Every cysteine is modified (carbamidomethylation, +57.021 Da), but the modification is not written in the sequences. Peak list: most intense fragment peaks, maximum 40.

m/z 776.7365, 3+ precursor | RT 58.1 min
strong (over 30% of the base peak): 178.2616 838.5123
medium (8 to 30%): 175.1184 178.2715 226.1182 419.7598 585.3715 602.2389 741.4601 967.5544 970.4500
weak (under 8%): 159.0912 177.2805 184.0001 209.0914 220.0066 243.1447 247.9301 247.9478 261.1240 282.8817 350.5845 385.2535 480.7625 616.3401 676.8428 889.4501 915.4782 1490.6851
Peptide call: NKPYISWPSSGGSEPGVTVPLR
Probability correct: 0.90
Molecular formula: C105H162N28O32
Theoretical neutral mass: 2327.1910 Da
Intensity explained: 50%
Backbone bonds with an ion: 9 of 21
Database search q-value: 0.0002
Precursor neutral mass: 2327.188 Da
Peak annotations: imm W 159.09 | y1 175.12 | b2-NH3 226.12 | b2 243.14 | internal PY 261.12 | y3 385.25 | y8²⁺ 419.76 | y5 585.37 | b5 616.34 | y7 741.46 | y8 838.51 | b7 889.45 | y9 967.55 | b14 1490.69

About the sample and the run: Digestion: trypsin. MS2 spectra: HCD, acquired on Orbitrap Fusion Lumos.